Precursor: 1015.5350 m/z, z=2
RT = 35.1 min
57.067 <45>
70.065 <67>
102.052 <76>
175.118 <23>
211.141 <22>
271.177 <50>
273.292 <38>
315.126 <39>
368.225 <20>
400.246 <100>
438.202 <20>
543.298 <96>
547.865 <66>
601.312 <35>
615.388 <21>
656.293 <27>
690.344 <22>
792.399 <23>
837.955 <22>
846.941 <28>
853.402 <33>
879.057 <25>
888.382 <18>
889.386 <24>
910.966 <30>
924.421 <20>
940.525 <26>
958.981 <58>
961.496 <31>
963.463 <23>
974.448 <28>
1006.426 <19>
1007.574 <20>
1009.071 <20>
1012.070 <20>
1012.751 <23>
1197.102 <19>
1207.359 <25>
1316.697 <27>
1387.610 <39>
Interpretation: IPQGFGNLLEGLTC[+57.0215]EILR, strong, 90%
Mods: carbamidomethylation on C14; Chemical formula: C90H148N24O27S; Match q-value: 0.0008; Protein match: Sperm surface protein Sp17 (SPA17, F6U860); Position in protein: 12-29; Observed mass: 2029.055 Da
Interpreted peaks:
y1	175.118
y5	690.344
y8	961.496
y11	1316.697
y17++	958.981
b2	211.141
b5	543.298
b9	940.525
y2-NH3	271.177
Imm-P	70.065

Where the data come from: Derived from Equus caballus. Sample details: material: spermatozoa; method: reversed-phase UHPLC, positive ESI, Q-TOF, auto MS/MS, label-free. The peptides come from proteins digested with trypsin. The method of fragmentation was CID.